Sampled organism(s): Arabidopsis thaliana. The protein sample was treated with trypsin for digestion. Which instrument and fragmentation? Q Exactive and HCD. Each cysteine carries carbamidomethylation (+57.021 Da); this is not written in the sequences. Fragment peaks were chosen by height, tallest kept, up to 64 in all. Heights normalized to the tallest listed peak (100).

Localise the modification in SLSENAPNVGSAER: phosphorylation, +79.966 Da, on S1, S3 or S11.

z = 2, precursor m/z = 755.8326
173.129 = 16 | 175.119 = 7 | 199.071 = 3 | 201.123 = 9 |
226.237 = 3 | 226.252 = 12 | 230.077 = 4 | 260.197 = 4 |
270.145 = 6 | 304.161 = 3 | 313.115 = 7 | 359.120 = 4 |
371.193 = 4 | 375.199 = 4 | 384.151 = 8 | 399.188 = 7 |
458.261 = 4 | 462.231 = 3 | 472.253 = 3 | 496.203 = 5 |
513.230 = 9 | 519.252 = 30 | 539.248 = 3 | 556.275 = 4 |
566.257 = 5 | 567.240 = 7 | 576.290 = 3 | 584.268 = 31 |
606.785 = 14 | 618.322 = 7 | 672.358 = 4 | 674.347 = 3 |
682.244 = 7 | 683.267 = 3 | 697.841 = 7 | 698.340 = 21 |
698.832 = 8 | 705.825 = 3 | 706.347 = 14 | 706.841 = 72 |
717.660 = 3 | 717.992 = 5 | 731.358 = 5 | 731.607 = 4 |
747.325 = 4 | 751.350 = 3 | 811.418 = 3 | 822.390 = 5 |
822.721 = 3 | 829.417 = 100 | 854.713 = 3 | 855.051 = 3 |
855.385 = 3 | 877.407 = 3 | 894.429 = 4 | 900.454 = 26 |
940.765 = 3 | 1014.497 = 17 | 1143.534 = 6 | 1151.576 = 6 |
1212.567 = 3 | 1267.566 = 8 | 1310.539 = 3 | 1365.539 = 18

Placement on S3 fits b2 at 201.123 and y12 at 1310.539; placement on S1 does not. Ion evidence (y5 at 519.252, y8 at 829.417 and y9 at 900.454) fits S3, not S11. SLS(+79.97)ENAPNVGSAER, modified at S3.

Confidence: confident, 99%
Matched peaks: 173.129: a2; 175.119: y1; 201.123: b2; 270.145: b3-H3PO4; 304.161: y2; 375.199: y3; 399.188: b4-H3PO4; 462.231: y4; 513.230: b5-H3PO4; 519.252: y5; 584.268: b6-H3PO4; 606.785: y12-H3PO4^2; 618.322: y6; 682.244: b6; 706.841: parent-H3PO4^2; 747.325: parent-NH3^2; 829.417: y8; 894.429: b9-H3PO4; 900.454: y9; 1014.497: y10; 1143.534: y11; 1212.567: y12-H3PO4; 1310.539: y12